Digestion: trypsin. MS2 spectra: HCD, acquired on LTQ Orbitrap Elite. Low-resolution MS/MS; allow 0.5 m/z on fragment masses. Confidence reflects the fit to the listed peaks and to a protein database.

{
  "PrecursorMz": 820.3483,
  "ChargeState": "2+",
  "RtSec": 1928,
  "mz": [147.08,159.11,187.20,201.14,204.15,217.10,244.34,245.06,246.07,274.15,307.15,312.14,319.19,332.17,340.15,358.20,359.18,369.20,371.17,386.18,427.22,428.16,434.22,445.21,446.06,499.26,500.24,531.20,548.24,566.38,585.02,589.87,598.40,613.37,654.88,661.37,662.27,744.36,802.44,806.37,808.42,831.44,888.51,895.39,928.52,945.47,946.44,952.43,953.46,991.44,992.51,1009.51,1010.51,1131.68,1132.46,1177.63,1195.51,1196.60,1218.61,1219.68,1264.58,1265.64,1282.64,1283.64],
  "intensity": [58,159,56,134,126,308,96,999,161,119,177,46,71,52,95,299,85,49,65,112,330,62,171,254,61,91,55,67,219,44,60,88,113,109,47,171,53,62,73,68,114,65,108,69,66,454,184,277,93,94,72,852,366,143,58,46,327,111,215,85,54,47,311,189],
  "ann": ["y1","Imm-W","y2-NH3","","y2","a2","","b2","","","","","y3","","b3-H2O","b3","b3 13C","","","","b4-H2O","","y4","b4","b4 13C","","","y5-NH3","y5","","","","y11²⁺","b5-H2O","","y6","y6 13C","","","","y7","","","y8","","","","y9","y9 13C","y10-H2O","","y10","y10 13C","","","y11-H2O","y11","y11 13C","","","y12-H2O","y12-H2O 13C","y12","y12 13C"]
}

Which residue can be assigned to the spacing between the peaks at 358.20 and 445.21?
Subtraction gives 87.01, which matches the residue mass of serine (S) (87.03).

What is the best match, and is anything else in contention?
DEISWGGSM[+15.9949]LNDDGK, probability 99%

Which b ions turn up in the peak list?
b2, b3 and b4.

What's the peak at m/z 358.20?
The signal at m/z 358.20 is annotated b3: the first 3 residues (DEI), charge 1+.

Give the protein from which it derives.
cellulase (Ccel_0417, B8I5Y4, Ruminiclostridium cellulolyticum), residues 379 to 393.